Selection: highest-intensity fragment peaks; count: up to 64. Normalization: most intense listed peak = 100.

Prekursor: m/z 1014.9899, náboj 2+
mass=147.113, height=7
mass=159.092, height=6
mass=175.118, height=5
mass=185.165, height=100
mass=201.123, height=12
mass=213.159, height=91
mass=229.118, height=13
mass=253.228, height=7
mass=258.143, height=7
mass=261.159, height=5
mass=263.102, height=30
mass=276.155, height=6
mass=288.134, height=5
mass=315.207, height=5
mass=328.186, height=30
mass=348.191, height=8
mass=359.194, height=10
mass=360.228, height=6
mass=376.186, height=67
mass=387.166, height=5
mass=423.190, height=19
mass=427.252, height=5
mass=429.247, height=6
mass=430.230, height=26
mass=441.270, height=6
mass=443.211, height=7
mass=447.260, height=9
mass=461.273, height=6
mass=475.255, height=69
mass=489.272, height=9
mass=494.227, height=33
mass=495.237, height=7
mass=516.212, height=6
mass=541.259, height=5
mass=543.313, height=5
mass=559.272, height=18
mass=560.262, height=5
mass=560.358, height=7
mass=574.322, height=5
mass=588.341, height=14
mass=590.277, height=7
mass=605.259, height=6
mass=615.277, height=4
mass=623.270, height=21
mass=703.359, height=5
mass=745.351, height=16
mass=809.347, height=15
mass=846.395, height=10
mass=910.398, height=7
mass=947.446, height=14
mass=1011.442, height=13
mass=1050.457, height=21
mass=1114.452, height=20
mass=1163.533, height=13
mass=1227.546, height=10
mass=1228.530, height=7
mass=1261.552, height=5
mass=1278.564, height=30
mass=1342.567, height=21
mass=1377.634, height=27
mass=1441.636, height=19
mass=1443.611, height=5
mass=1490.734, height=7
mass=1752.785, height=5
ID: VIFDIVDLCTTWEAM(+15.99)EK (0.99)
Monoisotopic mass: 2027.9584 Da
Matched intensity: 87%
Bonds covered: 15 of 16
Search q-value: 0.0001
From protein: Aldo-keto reductase family 1 member C3 (AKR1C3, P42330)
Taxon: Homo sapiens
Precursor neutral mass: 2027.965 Da
Interpreted peaks: 147.113 is y1+; 159.092 is W immonium; 185.165 is a2+; 201.123 is int(DI-CO); 213.159 is b2+; 229.118 is int(DI); 258.143 is y2-H2O+; 261.159 is int(IF); 263.102 is int(FD); 276.155 is y2+; 288.134 is int(TW); 328.186 is int(DIV); 359.194 is y3-CH4SO+; 360.228 is b3+; 376.186 is int(IFD); 387.166 is int(WEA); 423.190 is y3+; 430.230 is y4-CH4SO+; 441.270 is int(IVDL); 443.211 is int(DIVD); 447.260 is a4+; 475.255 is b4+; 489.272 is int(IFDI); 494.227 is y4+; 559.272 is y5-CH4SO+; 588.341 is b5+; 605.259 is y5-H2O+; 623.270 is y5+; 745.351 is y6-CH4SO+; 809.347 is y6+; 846.395 is y7-CH4SO+; 910.398 is y7+; 947.446 is y8-CH4SO+; 1011.442 is y8+; 1050.457 is y9-CH4SO+; 1114.452 is y9+; 1163.533 is y10-CH4SO+; 1227.546 is y10+; 1278.564 is y11-CH4SO+; 1342.567 is y11+; 1377.634 is y12-CH4SO+; 1441.636 is y12+

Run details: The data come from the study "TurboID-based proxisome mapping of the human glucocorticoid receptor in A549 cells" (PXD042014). The sample originates from Homo sapiens. The protease here was trypsin. The measurements used Q Exactive HF as the mass spectrometer and HCD for fragmentation.